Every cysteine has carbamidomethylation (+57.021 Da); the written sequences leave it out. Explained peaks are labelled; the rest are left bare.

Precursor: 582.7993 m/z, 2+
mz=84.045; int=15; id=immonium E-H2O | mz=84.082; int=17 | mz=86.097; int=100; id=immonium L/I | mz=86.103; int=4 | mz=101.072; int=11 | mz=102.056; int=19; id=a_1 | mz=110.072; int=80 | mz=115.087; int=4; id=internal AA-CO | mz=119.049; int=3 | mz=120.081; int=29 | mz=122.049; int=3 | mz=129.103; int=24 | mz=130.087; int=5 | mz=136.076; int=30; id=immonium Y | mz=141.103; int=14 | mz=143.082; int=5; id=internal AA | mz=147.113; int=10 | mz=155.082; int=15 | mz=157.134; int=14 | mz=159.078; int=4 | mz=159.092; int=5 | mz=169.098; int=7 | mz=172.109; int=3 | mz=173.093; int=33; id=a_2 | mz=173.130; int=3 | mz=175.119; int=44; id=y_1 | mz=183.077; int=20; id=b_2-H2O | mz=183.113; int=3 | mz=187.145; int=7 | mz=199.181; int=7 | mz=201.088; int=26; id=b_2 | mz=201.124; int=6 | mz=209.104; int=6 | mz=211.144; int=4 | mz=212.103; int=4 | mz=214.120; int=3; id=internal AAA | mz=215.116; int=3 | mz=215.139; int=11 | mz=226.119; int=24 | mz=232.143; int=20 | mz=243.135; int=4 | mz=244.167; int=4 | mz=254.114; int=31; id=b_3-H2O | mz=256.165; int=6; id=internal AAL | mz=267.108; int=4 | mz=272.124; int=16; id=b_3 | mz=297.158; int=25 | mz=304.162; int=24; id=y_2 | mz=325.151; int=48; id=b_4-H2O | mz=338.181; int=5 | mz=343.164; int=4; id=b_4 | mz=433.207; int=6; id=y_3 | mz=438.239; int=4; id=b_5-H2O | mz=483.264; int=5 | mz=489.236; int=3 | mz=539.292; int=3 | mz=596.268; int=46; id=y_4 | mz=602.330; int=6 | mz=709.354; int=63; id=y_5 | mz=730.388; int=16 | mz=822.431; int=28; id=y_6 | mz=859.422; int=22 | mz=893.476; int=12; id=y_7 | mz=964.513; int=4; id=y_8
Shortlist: {"EAAALLYEER": "confident"}
Calculated monoisotopic mass: 1163.5823 Da | Precursor mass error: +1.5 ppm | Explained intensity: 57% | Backbone bonds with an ion: 8 of 9 | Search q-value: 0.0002 | Source protein: CCCH zinc finger and SMR domain-containing protein (SMACR_00369, A0A8S8ZP15) | Residues: 586-595 | Taxon: Sordaria macrospora | Neutral mass: 1163.584 Da | Residues whose order the peaks leave open: E1-A2

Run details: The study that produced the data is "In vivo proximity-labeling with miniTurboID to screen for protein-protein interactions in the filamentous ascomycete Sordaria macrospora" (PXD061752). The sample comes from Sordaria macrospora. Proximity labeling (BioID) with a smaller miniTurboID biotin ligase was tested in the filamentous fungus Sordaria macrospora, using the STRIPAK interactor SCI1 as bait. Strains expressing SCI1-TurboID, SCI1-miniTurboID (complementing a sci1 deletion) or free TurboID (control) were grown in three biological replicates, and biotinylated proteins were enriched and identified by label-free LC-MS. The sample: material: mycelium, biotin affinity-enriched proteins; medium: Biomalt maize medium. Proteins were digested with trypsin. The instrument used was Q Exactive HF. Where isotope peaks gave a fragment's charge, it was converted to its singly charged m/z.